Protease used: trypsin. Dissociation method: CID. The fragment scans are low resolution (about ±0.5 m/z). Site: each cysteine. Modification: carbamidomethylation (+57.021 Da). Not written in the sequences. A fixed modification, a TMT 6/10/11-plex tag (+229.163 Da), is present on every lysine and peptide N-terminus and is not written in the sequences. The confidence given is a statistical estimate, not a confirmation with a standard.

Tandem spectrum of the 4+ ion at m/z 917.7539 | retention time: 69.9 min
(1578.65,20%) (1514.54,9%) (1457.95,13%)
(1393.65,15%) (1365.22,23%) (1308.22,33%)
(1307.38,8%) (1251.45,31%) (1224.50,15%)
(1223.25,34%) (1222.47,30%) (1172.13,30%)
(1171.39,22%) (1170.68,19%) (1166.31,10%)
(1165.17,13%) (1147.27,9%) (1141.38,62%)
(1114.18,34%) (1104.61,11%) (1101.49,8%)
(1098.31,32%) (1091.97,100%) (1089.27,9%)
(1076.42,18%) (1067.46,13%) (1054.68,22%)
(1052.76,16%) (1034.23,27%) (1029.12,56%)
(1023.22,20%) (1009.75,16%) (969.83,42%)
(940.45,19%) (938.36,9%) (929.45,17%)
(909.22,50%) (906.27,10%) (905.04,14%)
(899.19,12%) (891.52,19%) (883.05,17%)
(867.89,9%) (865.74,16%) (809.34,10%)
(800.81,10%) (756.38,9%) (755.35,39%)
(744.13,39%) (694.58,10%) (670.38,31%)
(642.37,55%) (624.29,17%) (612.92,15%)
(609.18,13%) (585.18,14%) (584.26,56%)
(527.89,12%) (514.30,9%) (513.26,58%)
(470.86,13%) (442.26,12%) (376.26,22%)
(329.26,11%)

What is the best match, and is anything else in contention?
VLAAPQEESNAQKIEDVYGLNGQIEHK [firm]

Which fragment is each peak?
m/z 329.26: b1
m/z 376.26: y1
m/z 442.26: b2
m/z 470.86: y6^2
m/z 513.26: y2 or b3
m/z 527.89: y7^2
m/z 584.26: b4 or y8^2
m/z 612.92: y9^2
m/z 624.29: y3-18
m/z 642.37: y3
m/z 670.38: b11^2
m/z 694.58: y10^2
m/z 744.13: y11^2
m/z 755.35: y4
m/z 756.38: y4 M+1
m/z 809.34: b6
m/z 865.74: y13^2
m/z 867.89: y19^3
m/z 938.36: b7
m/z 940.45: y6
m/z 969.83: b14^2
m/z 1029.12: y23^3
m/z 1034.23: b15^2
m/z 1052.76: y24^3
m/z 1067.46: b8
m/z 1076.42: y25^3
m/z 1091.97: b16^2
m/z 1098.31: b26^3
m/z 1101.49: y15^2
m/z 1114.18: y26^3
m/z 1141.38: b17^2
m/z 1165.17: y16^2
m/z 1222.47: b18^2
m/z 1251.45: b19^2
m/z 1365.22: b21^2
m/z 1393.65: b22^2
m/z 1578.65: y24^2 or b25^2

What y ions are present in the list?
y1, y3, y4, y6, y7, y9, y10, y11, y13, y15, y16, y19, y23, y24, y25 and y26.

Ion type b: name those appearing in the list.
b1, b2, b6, b7, b8, b11, b14, b15, b16, b17, b18, b19, b21, b22 and b26.

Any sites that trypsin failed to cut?
Cleavage did not occur after K13; the total is 1.